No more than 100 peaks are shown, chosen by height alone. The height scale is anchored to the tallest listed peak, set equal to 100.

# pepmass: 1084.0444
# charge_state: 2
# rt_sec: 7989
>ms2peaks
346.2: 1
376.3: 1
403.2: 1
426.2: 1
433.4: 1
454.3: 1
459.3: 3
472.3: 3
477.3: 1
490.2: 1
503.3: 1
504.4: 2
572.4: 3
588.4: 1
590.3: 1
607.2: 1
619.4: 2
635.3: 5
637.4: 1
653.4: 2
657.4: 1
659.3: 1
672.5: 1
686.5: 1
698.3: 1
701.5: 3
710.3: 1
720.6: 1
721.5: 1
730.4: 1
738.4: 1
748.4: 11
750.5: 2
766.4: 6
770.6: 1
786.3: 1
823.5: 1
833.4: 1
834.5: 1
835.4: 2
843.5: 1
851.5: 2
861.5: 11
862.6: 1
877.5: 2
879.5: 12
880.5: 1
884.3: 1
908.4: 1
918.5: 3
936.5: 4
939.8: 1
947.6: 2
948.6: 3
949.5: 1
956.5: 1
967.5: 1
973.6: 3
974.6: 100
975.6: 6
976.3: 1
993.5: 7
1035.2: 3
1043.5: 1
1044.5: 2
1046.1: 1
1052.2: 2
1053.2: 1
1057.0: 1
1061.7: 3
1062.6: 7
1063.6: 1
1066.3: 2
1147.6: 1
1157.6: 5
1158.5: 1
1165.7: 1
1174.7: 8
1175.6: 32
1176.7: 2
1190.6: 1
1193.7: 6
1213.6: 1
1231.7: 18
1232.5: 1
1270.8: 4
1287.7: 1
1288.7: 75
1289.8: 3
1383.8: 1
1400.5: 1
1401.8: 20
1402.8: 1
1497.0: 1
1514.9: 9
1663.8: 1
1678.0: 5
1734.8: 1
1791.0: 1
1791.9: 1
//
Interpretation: EC[Carbamidomethyl]SIYLIGGSIPEEDAGK[TMT6plex]
Estimated confidence: 0.99
Competing matches: none close
Error: +1.2 ppm | Intensity explained: 80% | Bonds covered: 9 of 17 | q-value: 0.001 | Taxon: Homo sapiens | Measured neutral mass: 2166.074 Da | Residues whose order the peaks leave open: E1-I4, S10-I11, P12-E14, A16-K18
What each peak is:
504.4  y3
619.4  y4
974.6  y7
1174.7  y9
1231.7  y10
1288.7  y11
1401.8  y12
701.5  y12(2+)
1514.9  y13
1678.0  y14
766.4  b6
879.5  b7
936.5  b8
993.5  b9
1193.7  b11
1157.6  y9-NH3
1270.8  y11-H2O
472.3  b4-H2O
635.3  b5-H2O
861.5  b7-H2O
918.5  b8-H2O
1062.6  b10-H2O
1175.6  b11-H2O
851.5  a7
748.4  b6-H2O or y5
862.6  b7-H2O+i
880.5  b7+i
1063.6  b10-H2O+i
1158.5  y9-NH3+i
1176.7  b11-H2O+i
1232.5  y10+i
1289.8  y11+i
1402.8  y12+i

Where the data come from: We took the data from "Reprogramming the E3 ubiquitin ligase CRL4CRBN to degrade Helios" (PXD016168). The sample material stems from Homo sapiens. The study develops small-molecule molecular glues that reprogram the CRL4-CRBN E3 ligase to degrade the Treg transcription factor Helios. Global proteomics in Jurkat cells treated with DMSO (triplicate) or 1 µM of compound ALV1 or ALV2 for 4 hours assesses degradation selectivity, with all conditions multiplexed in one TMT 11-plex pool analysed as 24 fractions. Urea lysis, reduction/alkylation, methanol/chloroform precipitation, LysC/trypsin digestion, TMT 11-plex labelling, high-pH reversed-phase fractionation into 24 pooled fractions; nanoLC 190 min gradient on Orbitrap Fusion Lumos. Sample conditions: run type: fraction series; strain: Jurkat; material: cells; health: T-cell acute lymphoblastic leukemia cell line; time: 4 hours; tmt channels: vehicle (DMSO) x3, ALV1 1 µM, ALV2 1 µM; fraction: 22. Proteins were digested with trypsin. These are CID spectra acquired on Orbitrap Fusion Lumos. Fragments were measured at unit resolution, so match them within 0.5 m/z.